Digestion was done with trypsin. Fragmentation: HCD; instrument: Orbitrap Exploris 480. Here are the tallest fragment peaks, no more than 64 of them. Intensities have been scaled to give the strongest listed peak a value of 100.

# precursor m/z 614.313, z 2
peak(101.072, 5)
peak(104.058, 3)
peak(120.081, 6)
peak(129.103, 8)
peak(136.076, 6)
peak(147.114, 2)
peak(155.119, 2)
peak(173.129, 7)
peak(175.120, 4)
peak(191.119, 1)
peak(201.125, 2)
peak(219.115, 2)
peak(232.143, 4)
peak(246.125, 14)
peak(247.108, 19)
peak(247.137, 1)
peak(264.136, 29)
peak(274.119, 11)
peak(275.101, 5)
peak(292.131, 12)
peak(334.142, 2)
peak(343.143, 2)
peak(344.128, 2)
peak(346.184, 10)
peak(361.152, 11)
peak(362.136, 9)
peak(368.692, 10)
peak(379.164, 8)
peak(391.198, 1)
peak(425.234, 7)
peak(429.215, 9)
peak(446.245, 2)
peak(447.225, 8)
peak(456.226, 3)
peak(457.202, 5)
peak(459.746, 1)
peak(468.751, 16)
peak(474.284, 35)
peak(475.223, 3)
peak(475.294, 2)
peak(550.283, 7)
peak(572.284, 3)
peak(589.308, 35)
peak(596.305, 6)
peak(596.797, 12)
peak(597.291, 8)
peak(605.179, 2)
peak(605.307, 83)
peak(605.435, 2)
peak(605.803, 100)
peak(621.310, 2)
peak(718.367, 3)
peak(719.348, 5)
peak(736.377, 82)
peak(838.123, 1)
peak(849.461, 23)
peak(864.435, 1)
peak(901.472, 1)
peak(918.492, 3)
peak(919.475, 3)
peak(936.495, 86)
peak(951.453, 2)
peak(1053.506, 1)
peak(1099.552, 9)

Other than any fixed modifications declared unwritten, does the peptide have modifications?
No.

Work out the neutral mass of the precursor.
A neutral mass of 1226.611 Da follows from (m/z − 1.00728) × 2.

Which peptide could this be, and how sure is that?
QYSIFDKNGR (almost certain, 99%)

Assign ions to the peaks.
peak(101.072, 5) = a1
peak(104.058, 3) = ?
peak(120.081, 6) = imm. F
peak(129.103, 8) = ?
peak(136.076, 6) = imm. Y
peak(147.114, 2) = ?
peak(155.119, 2) = ?
peak(173.129, 7) = int SI-28
peak(175.120, 4) = y1
peak(191.119, 1) = ?
peak(201.125, 2) = int SI
peak(219.115, 2) = ?
peak(232.143, 4) = y2
peak(246.125, 14) = ?
peak(247.108, 19) = ?
peak(247.137, 1) = ?
peak(264.136, 29) = a2
peak(274.119, 11) = b2-18
peak(275.101, 5) = b2-17
peak(292.131, 12) = b2
peak(334.142, 2) = ?
peak(343.143, 2) = ?
peak(344.128, 2) = ?
peak(346.184, 10) = y3
peak(361.152, 11) = b3-18
peak(362.136, 9) = b3-17
peak(368.692, 10) = y6^2+
peak(379.164, 8) = b3
peak(391.198, 1) = int FDK
peak(425.234, 7) = y7^2+
peak(429.215, 9) = ?
peak(446.245, 2) = ?
peak(447.225, 8) = ?
peak(456.226, 3) = ?
peak(457.202, 5) = ?
peak(459.746, 1) = y8-18^2+
peak(468.751, 16) = y8^2+
peak(474.284, 35) = y4
peak(475.223, 3) = b4-17
peak(475.294, 2) = ?
peak(550.283, 7) = y9^2+
peak(572.284, 3) = y5-17
peak(589.308, 35) = y5
peak(596.305, 6) = ?
peak(596.797, 12) = ?
peak(597.291, 8) = ?
peak(605.179, 2) = ?
peak(605.307, 83) = prec-18^2+
peak(605.435, 2) = ?
peak(605.803, 100) = prec-17^2+
peak(621.310, 2) = b5-18
peak(718.367, 3) = y6-18
peak(719.348, 5) = y6-17
peak(736.377, 82) = y6
peak(838.123, 1) = ?
peak(849.461, 23) = y7
peak(864.435, 1) = b7-18
peak(901.472, 1) = ?
peak(918.492, 3) = y8-18
peak(919.475, 3) = y8-17
peak(936.495, 86) = y8
peak(951.453, 2) = ?
peak(1053.506, 1) = b9
peak(1099.552, 9) = y9

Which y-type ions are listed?
y1, y2, y3, y4, y5, y6, y7, y8 and y9.